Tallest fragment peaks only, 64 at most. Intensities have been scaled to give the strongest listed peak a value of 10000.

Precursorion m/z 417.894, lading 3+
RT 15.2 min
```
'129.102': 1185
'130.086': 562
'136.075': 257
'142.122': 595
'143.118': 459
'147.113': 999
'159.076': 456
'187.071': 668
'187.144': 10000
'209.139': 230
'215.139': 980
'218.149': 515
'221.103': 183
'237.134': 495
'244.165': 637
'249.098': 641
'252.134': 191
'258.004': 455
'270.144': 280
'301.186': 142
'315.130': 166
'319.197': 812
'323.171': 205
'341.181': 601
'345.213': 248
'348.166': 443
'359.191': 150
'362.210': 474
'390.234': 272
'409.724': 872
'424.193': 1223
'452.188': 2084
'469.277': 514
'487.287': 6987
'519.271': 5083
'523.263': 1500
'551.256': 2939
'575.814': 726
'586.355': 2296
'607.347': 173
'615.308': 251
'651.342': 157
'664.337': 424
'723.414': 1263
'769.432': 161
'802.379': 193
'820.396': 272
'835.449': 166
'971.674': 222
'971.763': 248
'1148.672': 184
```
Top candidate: TIGEQHVPATAK (prob. 99%)
PTMs: none
Chemical formula: C54H90N16O18
Monoisotopic mass: 1250.6619 Da
Matched intensity: 75%
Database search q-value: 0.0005
Taxon: Spironucleus salmonicida
Neutral mass: 1250.660 Da
Residues the ladder does not order: G3-Q5
Ions assigned: 129.102 y1-H2O, 130.086 y1-NH3, 147.113 y1, 159.076 internal GE-CO, 187.071 internal GE, 187.144 a2, 209.139 internal HV-CO, 215.139 b2, 218.149 y2, 237.134 internal HV, 244.165 a3, 252.134 internal PAT-H2O, 270.144 internal PAT, 301.186 y3-H2O, 315.130 internal GEQ, 319.197 y3, 341.181 internal PATA, 362.210 y7²⁺, 390.234 y4, 452.188 internal GEQH, 469.277 y5-H2O, 487.287 y5, 519.271 y10²⁺, 575.814 y11²⁺, 586.355 y6, 723.414 y7

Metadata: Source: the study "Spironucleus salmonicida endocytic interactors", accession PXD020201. The sample derives from Spironucleus salmonicida. Sample conditions: extract: native anti-HA co-immunoprecipitation eluate. Protein digestion was performed with trypsin. Recorded on Orbitrap Fusion Lumos.